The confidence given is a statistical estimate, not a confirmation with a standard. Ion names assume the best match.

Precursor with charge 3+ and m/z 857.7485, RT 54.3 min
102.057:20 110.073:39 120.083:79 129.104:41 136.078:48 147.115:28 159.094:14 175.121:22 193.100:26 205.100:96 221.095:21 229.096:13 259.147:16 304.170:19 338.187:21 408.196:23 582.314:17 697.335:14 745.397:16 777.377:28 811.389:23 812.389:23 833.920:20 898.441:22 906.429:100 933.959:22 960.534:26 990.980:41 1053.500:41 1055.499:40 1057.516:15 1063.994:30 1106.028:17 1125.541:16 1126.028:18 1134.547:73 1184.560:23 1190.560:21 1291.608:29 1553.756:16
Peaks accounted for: immonium E = 102.06, immonium H = 110.07, immonium F = 120.08, y1-H2O = 129.10, immonium Y = 136.08, y1 = 147.12, b2 = 205.10, b3 = 304.17, int VTH = 338.19, y3 = 408.20, y12(2+) = 777.38, y13(2+) = 833.92, y14(2+) = 898.44, y7 = 906.43, y15(2+) = 933.96, y16(2+) = 990.98, y8 = 1053.50, y17(2+) = 1055.50, y18(2+) = 1106.03, y19-H2O(2+) = 1125.54, y19-NH3(2+) = 1126.03, y19(2+) = 1134.55, y9 = 1190.56, y10 = 1291.61, y12 = 1553.76
Sequences that fit:
#1 FGVGTENAEIYVTHFPC(+57.02)LQC(+57.02)TK	very strong
Molecular formula: C114H171N29O35S2 | Monoisotopic mass: 2570.1934 Da | Error: +11.8 ppm | Backbone bonds with an ion: 15 of 21 | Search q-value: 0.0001 | Protein match: ComE operon protein 2 (RAK27_16845, A0AAW9JXF5) | Location: 82-103 | Species: Carnobacterium maltaromaticum | Neutral mass: 2570.224 Da

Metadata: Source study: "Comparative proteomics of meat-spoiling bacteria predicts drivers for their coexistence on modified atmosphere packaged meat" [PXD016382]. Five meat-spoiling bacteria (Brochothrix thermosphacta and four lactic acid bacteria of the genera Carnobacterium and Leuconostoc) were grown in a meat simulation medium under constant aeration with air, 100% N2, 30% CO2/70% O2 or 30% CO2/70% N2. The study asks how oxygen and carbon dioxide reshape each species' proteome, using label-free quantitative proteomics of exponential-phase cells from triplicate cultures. Recorded for this sample: material: bacterial cells; medium: meat simulation medium; time: exponential growth phase. The proteins were cleaved with trypsin. Run on Q Exactive HF-X, fragmented with HCD.